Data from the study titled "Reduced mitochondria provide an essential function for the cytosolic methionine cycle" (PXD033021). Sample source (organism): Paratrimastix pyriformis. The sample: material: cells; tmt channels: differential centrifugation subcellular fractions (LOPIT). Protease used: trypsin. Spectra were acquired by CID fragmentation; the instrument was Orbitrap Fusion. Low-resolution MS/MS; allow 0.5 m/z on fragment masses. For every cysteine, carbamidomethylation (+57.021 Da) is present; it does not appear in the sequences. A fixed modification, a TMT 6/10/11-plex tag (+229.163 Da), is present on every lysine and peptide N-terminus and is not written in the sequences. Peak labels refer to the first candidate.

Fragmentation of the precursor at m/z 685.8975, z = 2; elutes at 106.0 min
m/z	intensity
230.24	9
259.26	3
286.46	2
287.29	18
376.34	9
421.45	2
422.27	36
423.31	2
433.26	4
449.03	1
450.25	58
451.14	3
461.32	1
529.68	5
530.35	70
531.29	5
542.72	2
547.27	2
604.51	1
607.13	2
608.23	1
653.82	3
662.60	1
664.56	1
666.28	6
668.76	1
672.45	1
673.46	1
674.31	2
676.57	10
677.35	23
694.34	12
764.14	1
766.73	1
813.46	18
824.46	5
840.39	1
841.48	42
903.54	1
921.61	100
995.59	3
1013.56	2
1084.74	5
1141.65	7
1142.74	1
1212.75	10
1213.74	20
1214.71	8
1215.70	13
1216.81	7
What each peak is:
259.26,a1+
287.29,b1+
376.34,y1+
422.27,a2+
433.26,y2+
450.25,b2+
451.14,b2+ iso1
530.35,y3+
531.29,y3+ iso1
547.27,b3+
694.34,b4+
813.46,a5+
824.46,y5+
841.48,b5+
921.61,y6+
995.59,b7+
1084.74,y7+
Potential peptides:
1. GYPFFPGK	99%
PTMs: only the fixed ones; Molecular formula: C63[13C]8H101N11[15N]2O14; Calculated monoisotopic mass: 1369.7800 Da; Share of listed intensity explained: 72%; Backbone bonds with an ion: 7 of 7; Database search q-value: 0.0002; Source protein: Radial spoke head protein 4 A (PAPYR_10039, A0ABQ8U6T1); Position in protein: 489-496; Organism: Paratrimastix pyriformis; Neutral mass: 1369.780 Da; Residues the ladder does not order: none